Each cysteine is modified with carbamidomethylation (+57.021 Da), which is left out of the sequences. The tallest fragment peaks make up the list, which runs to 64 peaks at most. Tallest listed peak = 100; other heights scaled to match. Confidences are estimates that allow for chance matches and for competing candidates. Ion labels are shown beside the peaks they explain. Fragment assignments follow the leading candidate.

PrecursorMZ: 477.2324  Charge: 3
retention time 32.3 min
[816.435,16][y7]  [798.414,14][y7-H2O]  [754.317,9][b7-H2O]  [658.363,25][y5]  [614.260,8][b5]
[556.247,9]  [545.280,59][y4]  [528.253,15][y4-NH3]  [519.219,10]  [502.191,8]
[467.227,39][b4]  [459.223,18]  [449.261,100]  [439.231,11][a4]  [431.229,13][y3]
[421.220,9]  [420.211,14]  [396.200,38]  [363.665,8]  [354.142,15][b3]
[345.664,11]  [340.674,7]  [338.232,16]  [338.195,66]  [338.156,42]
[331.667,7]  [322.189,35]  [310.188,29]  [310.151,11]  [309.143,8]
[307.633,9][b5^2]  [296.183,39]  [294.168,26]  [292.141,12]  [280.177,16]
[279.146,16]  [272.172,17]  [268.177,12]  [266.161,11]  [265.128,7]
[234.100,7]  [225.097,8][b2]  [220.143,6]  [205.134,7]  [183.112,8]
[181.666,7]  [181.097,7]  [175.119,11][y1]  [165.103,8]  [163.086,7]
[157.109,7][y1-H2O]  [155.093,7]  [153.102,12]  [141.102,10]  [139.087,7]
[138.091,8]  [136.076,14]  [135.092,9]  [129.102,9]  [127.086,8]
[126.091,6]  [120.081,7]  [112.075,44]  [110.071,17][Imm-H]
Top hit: HSEIM(+15.99)GTINQQR (near certain, 99%)
Modifications: oxidation on M5
Calculated mass: 1428.6780 Da
Explained intensity: 26%
Bonds covered: 8 of 11
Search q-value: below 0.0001
Protein match: Cell wall synthesis protein Wag31 (wag31, P9WMU1)
Residues: 191-202
Protein's organism: Mycobacterium tuberculosis
Order taken from the database: H1-S2, G6-T7

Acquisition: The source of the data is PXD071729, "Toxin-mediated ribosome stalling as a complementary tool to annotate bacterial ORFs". The sample material stems from Mycobacterium tuberculosis H37Rv. Proteins were cut into peptides with trypsin. The mass spectrometer used for acquisition was Orbitrap Eclipse.